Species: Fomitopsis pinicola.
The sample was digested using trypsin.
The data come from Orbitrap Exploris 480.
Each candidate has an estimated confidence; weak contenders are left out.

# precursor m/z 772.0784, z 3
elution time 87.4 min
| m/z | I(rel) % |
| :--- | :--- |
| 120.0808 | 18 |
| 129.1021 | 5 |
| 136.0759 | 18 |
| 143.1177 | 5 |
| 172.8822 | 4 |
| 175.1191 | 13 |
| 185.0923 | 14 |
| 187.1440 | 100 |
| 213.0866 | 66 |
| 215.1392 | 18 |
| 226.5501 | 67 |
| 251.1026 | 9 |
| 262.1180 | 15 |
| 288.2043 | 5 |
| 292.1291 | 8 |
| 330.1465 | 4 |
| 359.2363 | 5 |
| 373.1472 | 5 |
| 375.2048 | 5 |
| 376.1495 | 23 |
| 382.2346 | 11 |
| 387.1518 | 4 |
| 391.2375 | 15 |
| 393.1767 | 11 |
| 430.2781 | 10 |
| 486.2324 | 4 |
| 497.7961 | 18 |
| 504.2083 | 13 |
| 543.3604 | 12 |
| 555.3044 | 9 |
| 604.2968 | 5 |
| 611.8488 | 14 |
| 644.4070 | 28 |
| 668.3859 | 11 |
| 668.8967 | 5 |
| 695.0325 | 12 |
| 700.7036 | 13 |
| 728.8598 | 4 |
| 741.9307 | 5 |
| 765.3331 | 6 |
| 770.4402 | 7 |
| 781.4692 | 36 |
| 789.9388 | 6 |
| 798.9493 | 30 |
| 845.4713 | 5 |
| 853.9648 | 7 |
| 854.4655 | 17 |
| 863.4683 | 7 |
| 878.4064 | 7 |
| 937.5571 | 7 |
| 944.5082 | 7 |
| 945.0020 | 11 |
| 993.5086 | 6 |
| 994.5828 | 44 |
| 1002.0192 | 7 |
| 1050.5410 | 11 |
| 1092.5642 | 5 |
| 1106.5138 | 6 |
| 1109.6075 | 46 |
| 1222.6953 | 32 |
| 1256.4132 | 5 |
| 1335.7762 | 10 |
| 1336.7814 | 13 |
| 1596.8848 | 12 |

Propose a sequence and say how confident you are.
TIPDYQGGFLLDGGVHTLAALR (99%)

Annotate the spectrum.
y1 (175.12) | y2 (288.20) | y3 (359.24) | y4 (430.28) | y5 (543.36) | y6 (644.41) | y7 (781.47) | y7^2 (391.24) | y9 (937.56) | y10 (994.58) | y10^2 (497.80) | y11 (1109.61) | y11^2 (555.30) | y12 (1222.70) | y12^2 (611.85) | y13 (1335.78) | y13^2 (668.39) | y14^2 (741.93) | y15^2 (770.44) | y16 (1596.88) | y16^2 (798.95) | y18^2 (944.51) | y19^2 (1002.02) | y20^2 (1050.54) | y20^3 (700.70) | b2 (215.14) | y7-H2O^2 (382.23) | y11-NH3 (1092.56) | y16-H2O^2 (789.94) | y17-H2O^2 (853.96) | y17-NH3^2 (854.47) | y19-NH3^2 (993.51) | a2 (187.14) | PD-CO internal (185.09) | PD internal (213.09) | GGF internal (262.12) | YQ internal (292.13) | GGFL internal (375.20) | PDY internal (376.15) | PDYQ internal (504.21) | imm(F) (120.08) | imm(Y) (136.08) | y18^2 isotope (945.00) | y13 isotope (1336.78)